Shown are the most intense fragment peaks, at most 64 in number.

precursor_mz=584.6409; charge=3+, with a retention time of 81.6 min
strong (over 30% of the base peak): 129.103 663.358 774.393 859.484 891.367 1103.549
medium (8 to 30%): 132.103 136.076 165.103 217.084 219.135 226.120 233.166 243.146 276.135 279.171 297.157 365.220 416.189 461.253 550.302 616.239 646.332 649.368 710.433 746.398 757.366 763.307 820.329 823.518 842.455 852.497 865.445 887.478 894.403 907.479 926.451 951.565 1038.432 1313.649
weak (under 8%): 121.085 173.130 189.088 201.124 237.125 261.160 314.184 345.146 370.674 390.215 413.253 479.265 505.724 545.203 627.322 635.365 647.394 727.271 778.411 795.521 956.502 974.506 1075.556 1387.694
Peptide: FLRDNQLSEVANKFA
Probability correct: 99%
Mass error: +0.4 ppm; Explained intensity: 45%; Backbone bonds with an ion: 10 of 14; Source protein: Nucleolar and coiled-body phosphoprotein 1 (NOLC1, Q14978); Location: 21-35; Neutral mass: 1750.901 Da; Order not fixed by the main ion series: F1-L2, R3-N5, F14-A15
Labelled peaks:
237.125  y2+
365.220  y3+
479.265  y4+
550.302  y5+
649.368  y6+
778.411  y7+
865.445  y8+
261.160  b2+
646.332  b5+
774.393  b6+
887.478  b7+
974.506  b8+
1103.549  b9+
1387.694  b12+
461.253  y4-H2O+
243.146  b2-H2O+
757.366  b6-NH3+
956.502  b8-H2O+
233.166  a2+
746.398  a6+
859.484  a7+
1075.556  a9+
314.184  int. ANK
390.215  int. NKF
413.253  int. VANK
Apparently also in the isolation window: FQYDHEAFL/2 at m/z 585.27, with y1+ 132.103, b2+ 276.135, y2+ 279.171, b6+ 820.329, b7+ 891.367, y7+ 894.403, b8+ 1038.432

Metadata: Derived from Homo sapiens. Sample conditions: material: ovarian tumor tissue; clinical group: high-grade serous ovarian carcinoma; extract: MHC class I immunoprecipitated peptides (W6/32). Digestion protocol: none (no protease). Mass spectrometer used: Q Exactive HF.